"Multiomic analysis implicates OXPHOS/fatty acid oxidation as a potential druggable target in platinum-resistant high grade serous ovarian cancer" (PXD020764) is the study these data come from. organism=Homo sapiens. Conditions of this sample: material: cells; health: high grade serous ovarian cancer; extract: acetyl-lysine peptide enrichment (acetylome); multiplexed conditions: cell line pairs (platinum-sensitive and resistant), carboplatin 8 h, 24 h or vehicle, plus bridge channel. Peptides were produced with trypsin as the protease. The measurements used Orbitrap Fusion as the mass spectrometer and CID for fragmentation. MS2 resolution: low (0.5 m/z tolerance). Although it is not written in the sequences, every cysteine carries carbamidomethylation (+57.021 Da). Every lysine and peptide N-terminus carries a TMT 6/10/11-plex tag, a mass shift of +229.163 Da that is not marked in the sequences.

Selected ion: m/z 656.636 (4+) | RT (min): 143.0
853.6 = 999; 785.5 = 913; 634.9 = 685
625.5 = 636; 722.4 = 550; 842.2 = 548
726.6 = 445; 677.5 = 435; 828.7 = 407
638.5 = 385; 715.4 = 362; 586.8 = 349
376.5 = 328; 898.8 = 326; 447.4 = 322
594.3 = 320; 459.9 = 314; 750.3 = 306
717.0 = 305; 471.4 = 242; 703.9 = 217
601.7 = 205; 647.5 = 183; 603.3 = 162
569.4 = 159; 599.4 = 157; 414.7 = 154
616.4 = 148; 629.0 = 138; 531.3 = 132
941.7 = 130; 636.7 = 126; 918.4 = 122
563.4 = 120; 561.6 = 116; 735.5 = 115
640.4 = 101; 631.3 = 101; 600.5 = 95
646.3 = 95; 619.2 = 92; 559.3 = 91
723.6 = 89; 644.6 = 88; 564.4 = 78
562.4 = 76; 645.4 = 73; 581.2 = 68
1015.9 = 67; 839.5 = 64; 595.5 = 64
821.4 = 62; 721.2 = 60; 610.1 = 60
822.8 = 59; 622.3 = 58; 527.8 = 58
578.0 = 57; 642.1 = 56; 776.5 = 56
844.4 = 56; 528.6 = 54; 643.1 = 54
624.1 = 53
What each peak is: y2 +AK at 447.4 | y3 +F at 594.3 | y5 +GA at 722.4 | y6 +V at 821.4 | y7 +P at 918.4 | y9++ +VH at 578.0 | y10++ +H at 646.3 | y11++ +D at 703.9 | y13++ +LY at 842.2 | y14++ +I at 898.8 | b3 +VMV at 559.3 | b4 +G at 616.4 | b5 +V at 715.4 | b7 +II at 941.7 | b11++ at 735.5 | b13++ +VH at 853.6 | b15+++ +PV at 634.9 | b17++ +GA at 1015.9 | b17+++ at 677.5 | b19+++ +FA at 750.3 | a3 at 531.3 | b18+++ or b11-H2O++ at 726.6 | y3 iso1 at 595.5
Best match: VMVGVIILYDHVHPVGAFAK
Probability correct: 99%
Calculated mass: 2622.5126 Da | Intensity explained: 49% | Backbone bonds with an ion: 14 of 19 | Residues whose order the peaks leave open: V1-V3, L8-Y9, V12-H13, G16-A17